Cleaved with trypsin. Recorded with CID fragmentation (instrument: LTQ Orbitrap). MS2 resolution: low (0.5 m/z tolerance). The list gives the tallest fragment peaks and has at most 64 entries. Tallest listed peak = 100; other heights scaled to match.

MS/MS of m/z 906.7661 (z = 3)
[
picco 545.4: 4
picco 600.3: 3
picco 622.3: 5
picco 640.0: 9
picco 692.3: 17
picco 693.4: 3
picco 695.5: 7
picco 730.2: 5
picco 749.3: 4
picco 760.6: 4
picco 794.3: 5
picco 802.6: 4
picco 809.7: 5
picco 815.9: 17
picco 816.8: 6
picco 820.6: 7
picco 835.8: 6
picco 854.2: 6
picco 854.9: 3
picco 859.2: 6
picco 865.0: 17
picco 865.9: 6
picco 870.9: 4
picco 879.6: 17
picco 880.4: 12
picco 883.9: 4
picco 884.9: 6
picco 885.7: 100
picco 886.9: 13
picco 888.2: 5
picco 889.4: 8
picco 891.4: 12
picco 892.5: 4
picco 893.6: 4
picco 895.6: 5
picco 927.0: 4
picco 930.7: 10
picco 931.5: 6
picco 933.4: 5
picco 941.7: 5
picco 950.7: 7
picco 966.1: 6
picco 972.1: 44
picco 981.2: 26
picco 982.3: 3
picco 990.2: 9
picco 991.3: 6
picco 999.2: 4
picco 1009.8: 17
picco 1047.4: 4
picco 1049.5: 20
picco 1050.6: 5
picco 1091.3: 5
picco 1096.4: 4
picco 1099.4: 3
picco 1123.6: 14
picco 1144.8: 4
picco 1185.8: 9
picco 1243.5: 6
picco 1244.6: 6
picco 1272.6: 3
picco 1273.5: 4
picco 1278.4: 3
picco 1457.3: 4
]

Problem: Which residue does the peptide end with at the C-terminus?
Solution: Arginine, R.

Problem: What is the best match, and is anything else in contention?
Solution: TGDAEM[+15.9949]HTMPTSTVFYLKFNQQR
Probability: 99%

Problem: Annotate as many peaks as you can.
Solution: 972.1 = y16-H2O++; 981.2 = y16++; 1049.5 = y17++; 815.9 = y20+++; 865.0 = y14++; 692.3 = y5+; 930.7 = y15++; 990.2 = b9+; 859.2 = b8+; 991.3 = b9+ isotope; 1243.5 = y9+; 1244.6 = y9+ isotope; 933.4 = y7+; 1096.4 = y8+; 545.4 = y4+; 693.4 = y5+ isotope

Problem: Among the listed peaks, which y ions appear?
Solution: y4, y5, y7, y8, y9, y14, y15, y16, y17 and y20.

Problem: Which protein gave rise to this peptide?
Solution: Oligopeptide transport system substrate-binding protein (C8U37_10833, A0A2T5IKW5), residues 288 to 310.